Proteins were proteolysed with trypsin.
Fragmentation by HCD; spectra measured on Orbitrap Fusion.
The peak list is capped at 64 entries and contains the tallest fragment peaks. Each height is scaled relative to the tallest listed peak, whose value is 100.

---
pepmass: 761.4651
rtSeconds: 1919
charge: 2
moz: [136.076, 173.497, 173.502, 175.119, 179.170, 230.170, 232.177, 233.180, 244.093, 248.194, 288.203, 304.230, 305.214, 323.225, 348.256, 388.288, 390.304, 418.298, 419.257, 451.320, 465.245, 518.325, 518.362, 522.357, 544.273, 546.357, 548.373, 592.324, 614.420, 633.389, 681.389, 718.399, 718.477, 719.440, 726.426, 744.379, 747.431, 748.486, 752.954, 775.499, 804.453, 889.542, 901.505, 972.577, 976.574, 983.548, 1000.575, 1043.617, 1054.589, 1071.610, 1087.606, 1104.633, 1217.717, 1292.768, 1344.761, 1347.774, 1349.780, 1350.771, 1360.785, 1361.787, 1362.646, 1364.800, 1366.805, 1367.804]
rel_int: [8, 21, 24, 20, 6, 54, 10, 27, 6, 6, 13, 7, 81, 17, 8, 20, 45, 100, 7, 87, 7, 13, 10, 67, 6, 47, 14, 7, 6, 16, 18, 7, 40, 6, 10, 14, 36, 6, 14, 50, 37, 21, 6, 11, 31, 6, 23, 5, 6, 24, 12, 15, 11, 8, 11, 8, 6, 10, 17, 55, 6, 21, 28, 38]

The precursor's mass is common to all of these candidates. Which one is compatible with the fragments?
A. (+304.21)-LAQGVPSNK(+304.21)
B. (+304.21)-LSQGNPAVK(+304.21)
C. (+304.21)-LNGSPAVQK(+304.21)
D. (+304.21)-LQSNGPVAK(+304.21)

Best fit: D
b and y ion matches: 4 for A, 9 for B, 4 for C and 15 for D.

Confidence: 0.99
Marked peaks: 305.21: tag ion; 390.30: a1; 418.30: b1; 451.32: y1; 518.36: a2; 522.36: y2; 546.36: b2; 633.39: b3; 718.48: y4; 719.44: a4; 747.43: b4; 752.95: parent-17^2+; 775.50: y5; 804.45: b5; 889.54: y6; 901.51: b6; 972.58: a7; 976.57: y7; 983.55: b7-17; 1000.58: b7; 1043.62: a8; 1054.59: b8-17; 1071.61: b8; 1087.61: y8-17; 1104.63: y8